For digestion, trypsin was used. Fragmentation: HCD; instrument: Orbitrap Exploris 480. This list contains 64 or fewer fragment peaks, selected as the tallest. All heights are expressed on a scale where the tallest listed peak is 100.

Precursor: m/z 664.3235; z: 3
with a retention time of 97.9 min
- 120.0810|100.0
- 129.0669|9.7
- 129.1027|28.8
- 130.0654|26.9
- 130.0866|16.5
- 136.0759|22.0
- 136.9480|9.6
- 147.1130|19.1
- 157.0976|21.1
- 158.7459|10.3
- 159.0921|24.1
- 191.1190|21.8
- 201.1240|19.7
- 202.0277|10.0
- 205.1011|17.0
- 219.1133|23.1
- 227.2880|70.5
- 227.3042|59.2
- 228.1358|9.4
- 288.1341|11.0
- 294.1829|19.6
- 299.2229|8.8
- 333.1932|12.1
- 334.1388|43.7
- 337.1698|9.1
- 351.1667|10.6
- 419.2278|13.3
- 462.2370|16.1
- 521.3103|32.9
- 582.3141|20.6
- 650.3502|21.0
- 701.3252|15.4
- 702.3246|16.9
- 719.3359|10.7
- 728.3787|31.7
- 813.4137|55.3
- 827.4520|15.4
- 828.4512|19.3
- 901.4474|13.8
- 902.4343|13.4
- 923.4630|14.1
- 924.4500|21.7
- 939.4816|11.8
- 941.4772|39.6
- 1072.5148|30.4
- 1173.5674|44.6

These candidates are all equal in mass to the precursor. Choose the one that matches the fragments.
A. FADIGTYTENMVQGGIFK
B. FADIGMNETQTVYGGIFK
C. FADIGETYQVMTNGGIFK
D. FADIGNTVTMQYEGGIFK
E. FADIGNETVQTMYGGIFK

Result: D, FADIGNTVTMQYEGGIFK. b and y ions with a match: 5 for A, 5 for B, 5 for C, 11 for D and 5 for E.

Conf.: 99%
Annotation:
F immonium	120.0810
y1-H2O	129.1027
y1-NH3	130.0866
Y immonium	136.0759
y1	147.1130
a2	191.1190
internal-TV	201.1240
b2	219.1133
internal-GGI	228.1358
y2	294.1829
b3	334.1388
y8-H2O++	462.2370
y5	521.3103
y6	650.3502
b7-H2O	701.3252
b7	719.3359
y7	813.4137
b9-H2O	901.4474
b9-NH3	902.4343
y8-H2O	923.4630
y8-NH3	924.4500
y8	941.4772
y9	1072.5148
y10	1173.5674